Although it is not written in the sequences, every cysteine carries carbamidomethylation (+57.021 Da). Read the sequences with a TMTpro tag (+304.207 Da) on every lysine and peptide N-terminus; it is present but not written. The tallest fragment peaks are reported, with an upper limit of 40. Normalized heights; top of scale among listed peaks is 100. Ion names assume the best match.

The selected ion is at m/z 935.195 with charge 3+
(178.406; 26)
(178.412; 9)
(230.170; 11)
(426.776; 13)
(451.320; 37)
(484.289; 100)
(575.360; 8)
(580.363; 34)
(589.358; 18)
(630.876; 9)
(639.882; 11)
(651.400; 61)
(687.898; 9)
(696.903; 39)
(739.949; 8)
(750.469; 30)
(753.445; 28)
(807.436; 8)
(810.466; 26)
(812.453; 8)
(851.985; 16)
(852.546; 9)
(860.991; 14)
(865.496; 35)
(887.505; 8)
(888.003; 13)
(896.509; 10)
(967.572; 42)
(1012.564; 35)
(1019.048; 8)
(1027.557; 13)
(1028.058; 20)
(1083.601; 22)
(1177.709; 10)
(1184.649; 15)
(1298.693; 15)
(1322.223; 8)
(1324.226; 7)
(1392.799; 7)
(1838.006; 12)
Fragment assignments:
ion	m/z
b3^2+	484.289
y3	651.400
b3	967.572
b7^2+	696.903
y1	451.320
y6	1012.564
y5	865.496
y2	580.363
y4	750.469
b8^2+	753.445
b9^2+	810.466
y7	1083.601
b13^2+ 13C	1028.058
b5^2+	589.358
b10-H2O^2+	851.985
y9	1298.693
y8	1184.649
b10^2+	860.991
b2^2+	426.776
b13^2+	1027.557
b11-NH3^2+	888.003
b6^2+	639.882
b11^2+	896.509
b5	1177.709
b6-H2O^2+	630.876
b7-H2O^2+	687.898
b2	852.546
b11-H2O^2+	887.505
b13-NH3^2+	1019.048
b7	1392.799
Sequence: KDDPLTNLNTAFDVAEK
How sure: high, 99%
Formula: C106[13C]21H206N24[15N]6O39
Calculated monoisotopic mass: 2802.5585 Da
Share of listed intensity explained: 87%
Backbone bonds with an ion: 14 of 16
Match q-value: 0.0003
Measured neutral mass: 2802.563 Da

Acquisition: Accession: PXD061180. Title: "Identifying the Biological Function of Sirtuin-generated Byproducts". Organism of origin: Homo sapiens. Conditions of this sample: strain: HCT116; material: cell lysate; extract: soluble fraction after 48-58 °C heat gradient; multiplexed treatments: water control, O-acetyl-ADP-ribose, ADP-ribose, nicotinamide, NAD, AMP (1 mM each). Enzyme used for proteolysis: trypsin. Run on Orbitrap Fusion Lumos, fragmented with HCD.